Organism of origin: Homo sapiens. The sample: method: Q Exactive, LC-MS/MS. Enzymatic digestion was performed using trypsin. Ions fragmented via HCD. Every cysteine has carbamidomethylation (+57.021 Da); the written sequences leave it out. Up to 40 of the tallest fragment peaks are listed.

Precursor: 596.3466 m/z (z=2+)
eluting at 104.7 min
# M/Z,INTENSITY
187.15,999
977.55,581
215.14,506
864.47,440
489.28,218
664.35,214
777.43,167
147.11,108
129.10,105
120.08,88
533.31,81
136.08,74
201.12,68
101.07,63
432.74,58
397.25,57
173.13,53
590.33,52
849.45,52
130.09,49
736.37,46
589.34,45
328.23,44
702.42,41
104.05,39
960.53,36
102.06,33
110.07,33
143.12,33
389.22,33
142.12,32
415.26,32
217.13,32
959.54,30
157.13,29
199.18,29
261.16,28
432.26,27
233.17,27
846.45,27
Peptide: TILSLMTREK
Certainty: near certain
Next best: none in contention
Chemical formula: C51H94N14O16S | Monoisotopic mass: 1190.6693 Da | Protein: ATP-citrate synthase (ACLY, P53396) | Residues: 322-331 | Residues whose order the peaks leave open: T1-I2, R8-E9
Peak assignments: 147.11 -> y1, 432.26 -> y3, 533.31 -> y4, 664.35 -> y5, 777.43 -> y6, 389.22 -> y6++, 864.47 -> y7, 432.74 -> y7++, 977.55 -> y8, 489.28 -> y8++, 215.14 -> b2, 328.23 -> b3, 415.26 -> b4, 129.10 -> y1-H2O, 130.09 -> y1-NH3, 846.45 -> y7-H2O, 959.54 -> y8-H2O, 960.53 -> y8-NH3, 397.25 -> b4-H2O, 187.15 -> a2, 173.13 -> int LS-CO, 201.12 -> int LS, 102.06 -> immonium E, 104.05 -> immonium M